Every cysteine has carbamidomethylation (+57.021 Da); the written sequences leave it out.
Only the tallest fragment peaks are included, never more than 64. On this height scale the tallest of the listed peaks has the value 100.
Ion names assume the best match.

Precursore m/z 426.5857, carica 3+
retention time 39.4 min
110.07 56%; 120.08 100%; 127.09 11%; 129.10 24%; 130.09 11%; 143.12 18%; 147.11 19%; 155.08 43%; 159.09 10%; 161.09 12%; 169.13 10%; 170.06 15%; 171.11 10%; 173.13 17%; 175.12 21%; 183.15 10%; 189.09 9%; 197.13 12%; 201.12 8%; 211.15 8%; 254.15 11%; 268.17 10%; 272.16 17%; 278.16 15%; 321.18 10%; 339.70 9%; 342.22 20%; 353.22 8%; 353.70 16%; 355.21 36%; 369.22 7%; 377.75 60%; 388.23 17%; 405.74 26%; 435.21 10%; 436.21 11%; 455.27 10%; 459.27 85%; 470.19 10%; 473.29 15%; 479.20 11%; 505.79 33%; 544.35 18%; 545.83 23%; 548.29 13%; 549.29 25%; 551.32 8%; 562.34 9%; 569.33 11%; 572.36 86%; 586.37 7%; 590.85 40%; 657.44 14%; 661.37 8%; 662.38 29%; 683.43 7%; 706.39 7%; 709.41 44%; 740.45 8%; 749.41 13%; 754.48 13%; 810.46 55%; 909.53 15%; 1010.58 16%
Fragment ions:
ion	m/z
y1	175.12
y3	388.23
y4	459.27
y5	572.36
y6	709.41
y6++	355.21
y7	810.46
y7++	405.74
y8	909.53
y8++	455.27
y9	1010.58
y9++	505.79
y10++	562.34
y11++	590.85
b2	155.08
b3	268.17
b4	369.22
b6	569.33
b7	706.39
b7++	353.70
b6-H2O	551.32
a2	127.09
int(GI-CO)	143.12
int(GI)	171.11
int(TV-CO)	173.13
int(TV)	201.12
int(GIT-H2O)	254.15
int(GIT)	272.16
immonium H	110.07
Likeliest peptide: PGITVTHLAVNR - 99%
Mods: none
Error: +7.9 ppm
Matched intensity: 55%
Cleavages seen: 10 of 11
Source protein: Transketolase (TKT, P29401)
Organism: Homo sapiens
Precursor neutral mass: 1276.735 Da
Stretches of unproven order: V10-N11

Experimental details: This sample is of Homo sapiens origin. Fragmentation method: HCD.